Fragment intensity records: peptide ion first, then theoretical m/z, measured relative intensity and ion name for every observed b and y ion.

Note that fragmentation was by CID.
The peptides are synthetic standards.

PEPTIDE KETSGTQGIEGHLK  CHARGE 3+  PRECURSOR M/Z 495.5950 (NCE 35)
147.113(1.8) y1
199.132(0.2) y3²⁺
227.642(1.9) y4²⁺
252.127(0.2) b5²⁺
258.145(2.5) b2
260.197(9.5) y2
292.164(3.5) y5²⁺
348.706(15.1) y6²⁺
359.193(4.5) b3
366.680(2.6) b7²⁺
377.216(27.9) y7²⁺
395.190(10.9) b8²⁺
397.256(2.9) y3
441.246(14.3) y8²⁺
446.225(2.7) b4
451.733(6.8) b9²⁺
454.277(39.2) y4
491.769(0.6) y9²⁺
503.246(6.3) b5
516.254(2.9) b10²⁺
520.280(1.0) y10²⁺
563.796(4.8) y11²⁺
583.320(100.0) y5
604.294(19.1) b6
613.294(15.6) b12²⁺
614.320(23.7) y12²⁺
669.836(47.5) b13²⁺
678.841(56.2) y13²⁺
696.404(16.1) y6
732.352(13.1) b7
753.425(69.4) y7
789.374(35.3) b8
881.484(2.6) y8
902.458(4.0) b9
982.532(0.2) y9
1031.500(0.5) b10
1039.553(0.2) y10
1088.522(0.4) b11
1126.585(0.2) y11

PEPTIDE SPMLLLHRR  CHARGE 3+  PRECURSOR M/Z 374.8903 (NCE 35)
166.114(0.2) y2²⁺
175.119(2.6) y1
185.092(13.1) b2
234.643(1.6) y3²⁺
291.185(3.0) y4²⁺
316.133(1.5) b3
331.220(0.5) y2
347.727(14.8) y5²⁺
404.269(37.0) y6²⁺
429.217(1.7) b4
468.279(0.3) y3
469.789(100.0) y7²⁺
474.776(3.2) b8²⁺
518.316(19.1) y8²⁺
542.301(0.8) b5
581.363(0.1) y4
655.385(0.2) b6
694.447(0.1) y5

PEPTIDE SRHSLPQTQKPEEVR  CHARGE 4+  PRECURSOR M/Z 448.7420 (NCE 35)
175.119(0.8) y1
191.103(1.3) b3²⁺
202.119(0.4) y3²⁺
234.619(4.6) b4²⁺
244.140(1.9) b2
253.145(0.7) y6³⁺
266.640(1.0) y4²⁺
269.480(0.7) b7³⁺
274.187(1.8) y2
291.161(20.2) b5²⁺
303.163(0.8) b8³⁺
315.166(7.6) y5²⁺
329.514(1.6) y8³⁺
339.688(3.7) b6²⁺
345.849(0.1) b9³⁺
372.200(1.3) y9³⁺
379.214(1.6) y6²⁺
381.199(6.3) b3
388.548(0.8) b10³⁺
403.717(6.9) b7²⁺
420.898(2.7) b11³⁺
463.913(1.5) b12³⁺
468.231(10.8) b4
493.767(19.8) y8²⁺
506.927(0.8) b13³⁺
516.943(1.6) y13³⁺
518.270(0.5) b9²⁺
532.273(3.2) y4
557.796(10.8) y9²⁺
568.976(1.0) y14³⁺
581.315(77.4) b5
582.318(27.2) b10²⁺
606.323(100.0) y10²⁺
629.325(7.7) y5
662.865(1.7) y11²⁺
678.368(0.2) b6
695.365(0.3) b12²⁺
706.381(0.3) y12²⁺
757.420(1.4) y6
759.887(0.3) b13²⁺
774.910(0.1) y13²⁺
806.427(0.2) b7
809.421(0.3) b14²⁺
885.479(0.5) y7
907.474(0.2) b8
986.527(0.7) y8
1035.533(0.1) b9

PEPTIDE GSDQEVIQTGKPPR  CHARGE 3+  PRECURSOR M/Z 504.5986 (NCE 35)
145.061(1.0) b2
175.119(2.7) y1
185.116(1.4) y3²⁺
249.163(0.1) y4²⁺
260.088(3.2) b3
272.172(0.1) y2
328.198(10.7) y6²⁺
369.224(9.6) y3
388.146(7.2) b4
392.227(18.9) y7²⁺
448.769(46.0) y8²⁺
497.319(0.6) y4
498.303(100.0) y9²⁺
517.189(5.3) b5
554.341(3.2) y5
562.825(54.0) y10²⁺
572.286(0.9) b11²⁺
616.257(5.9) b6
620.812(0.1) b12²⁺
626.854(39.2) y11²⁺
655.389(16.4) y6
669.338(0.1) b13²⁺
684.367(58.0) y12²⁺
727.884(0.9) y13²⁺
729.341(4.9) b7
783.447(0.2) y7
857.400(1.6) b8
958.448(0.3) b9
1015.469(0.3) b10
1143.564(0.1) b11

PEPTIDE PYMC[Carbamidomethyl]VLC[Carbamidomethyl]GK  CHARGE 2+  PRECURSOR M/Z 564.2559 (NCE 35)
204.134(5.9) y2
239.128(0.3) y4²⁺
261.123(32.1) b2
288.662(2.9) y5²⁺
364.165(16.7) y3
368.678(0.8) y6²⁺
392.164(8.2) b3
434.198(2.2) y7²⁺
477.249(17.2) y4
515.730(6.4) y8²⁺
552.195(7.8) b4
576.317(10.2) y5
651.263(8.0) b5
736.348(40.5) y6
764.347(11.0) b6
867.389(100.0) y7
924.378(6.4) b7
981.399(2.6) b8
1030.452(15.9) y8